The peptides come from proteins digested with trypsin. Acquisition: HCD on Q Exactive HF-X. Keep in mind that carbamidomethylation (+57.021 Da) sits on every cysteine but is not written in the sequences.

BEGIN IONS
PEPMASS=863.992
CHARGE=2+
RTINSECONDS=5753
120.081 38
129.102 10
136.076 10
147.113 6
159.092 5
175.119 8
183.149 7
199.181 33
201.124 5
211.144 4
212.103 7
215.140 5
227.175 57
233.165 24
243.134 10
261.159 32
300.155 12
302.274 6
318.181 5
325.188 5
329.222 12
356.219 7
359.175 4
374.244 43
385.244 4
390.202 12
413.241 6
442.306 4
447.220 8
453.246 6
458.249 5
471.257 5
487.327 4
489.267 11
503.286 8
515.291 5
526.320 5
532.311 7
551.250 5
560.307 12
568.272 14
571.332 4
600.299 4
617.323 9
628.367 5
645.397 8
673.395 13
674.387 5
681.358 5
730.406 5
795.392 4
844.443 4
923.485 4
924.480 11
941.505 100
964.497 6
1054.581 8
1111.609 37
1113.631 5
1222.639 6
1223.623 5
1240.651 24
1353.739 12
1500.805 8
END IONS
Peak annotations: 120.081: immonium F, 129.102: y1-H2O+, 147.113: y1+, 183.149: int. LP-CO, 199.181: a2+, 211.144: int. LP, 212.103: int. PN, 215.140: int. LE-CO, 227.175: b2+, 243.134: int. LE, 261.159: y2+, 300.155: int. LEG, 325.188: int. LPN, 374.244: b3+, 390.202: int. FLE, 413.241: int. LEGL, 447.220: int. FLEG, 453.246: int. PNLQ, 471.257: y8++, 487.327: b4+, 489.267: y4+, 503.286: int. LFLE, 568.272: int. PNLQD, 600.299: y5-NH3+, 617.323: y5+, 645.397: a6+, 673.395: b6+, 681.358: int. PNLQDL, 730.406: y6+, 844.443: y7+, 923.485: y8-H2O+, 924.480: y8-NH3+, 941.505: y8+, 1054.581: y9+, 1111.609: y10+, 1222.639: y11-H2O+, 1223.623: y11-NH3+, 1240.651: y11+, 1353.739: b12+, 1500.805: y13+
Matches: {"ILFLEGLPNLQDLNK": 0.99}
Modified residues: none
Chemical formula: C80H131N19O23
Matched intensity: 79%
Bonds covered: 13 of 14
Measured neutral mass: 1725.969 Da
Residues the ladder does not order: none